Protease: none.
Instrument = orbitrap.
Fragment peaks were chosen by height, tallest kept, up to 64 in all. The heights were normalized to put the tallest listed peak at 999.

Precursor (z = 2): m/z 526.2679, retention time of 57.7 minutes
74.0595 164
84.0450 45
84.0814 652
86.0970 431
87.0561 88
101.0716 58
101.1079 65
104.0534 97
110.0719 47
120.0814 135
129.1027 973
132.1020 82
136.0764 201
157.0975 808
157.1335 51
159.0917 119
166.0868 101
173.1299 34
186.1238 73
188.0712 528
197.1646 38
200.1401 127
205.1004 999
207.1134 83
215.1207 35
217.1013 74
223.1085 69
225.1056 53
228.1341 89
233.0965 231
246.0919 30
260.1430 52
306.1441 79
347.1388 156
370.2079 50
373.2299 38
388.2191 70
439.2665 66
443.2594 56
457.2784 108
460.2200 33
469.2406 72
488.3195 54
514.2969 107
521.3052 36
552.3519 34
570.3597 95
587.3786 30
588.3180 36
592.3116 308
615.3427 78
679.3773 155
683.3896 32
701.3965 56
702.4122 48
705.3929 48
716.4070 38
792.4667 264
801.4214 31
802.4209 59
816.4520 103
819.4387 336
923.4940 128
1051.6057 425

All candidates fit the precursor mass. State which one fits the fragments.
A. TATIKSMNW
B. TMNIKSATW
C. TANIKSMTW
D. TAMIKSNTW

B; TMNIKSATW. How many b and y ions match? 1 for A, 9 for B, 3 for C and 2 for D.

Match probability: 0.99
Labelled peaks:
| m/z | ion |
|---|---|
| 205.1004 | y1 |
| 306.1441 | y2 |
| 592.3116 | y5 |
| 705.3929 | y6 |
| 819.4387 | y7 |
| 233.0965 | b2 |
| 347.1388 | b3 |
| 460.2200 | b4 |
| 588.3180 | b5 |
| 801.4214 | y7-18 |
| 802.4209 | y7-17 |
| 74.0595 | a1 |
| 388.2191 | int(KSAT) |
| 443.2594 | int(NIKS) |
| 84.0814 | imm K-17 |
| 86.0970 | imm L/I |
| 87.0561 | imm N |
| 101.1079 | imm K |
| 104.0534 | imm M |
| 159.0917 | imm W |
Apparently also in the isolation window: KMLGTGKLGF, 2+, precursor 526.30. Ions: y1 166.0868, y2 223.1085, b2 260.1430, b3 373.2299, y5 521.3052, y7 679.3773, y8 792.4667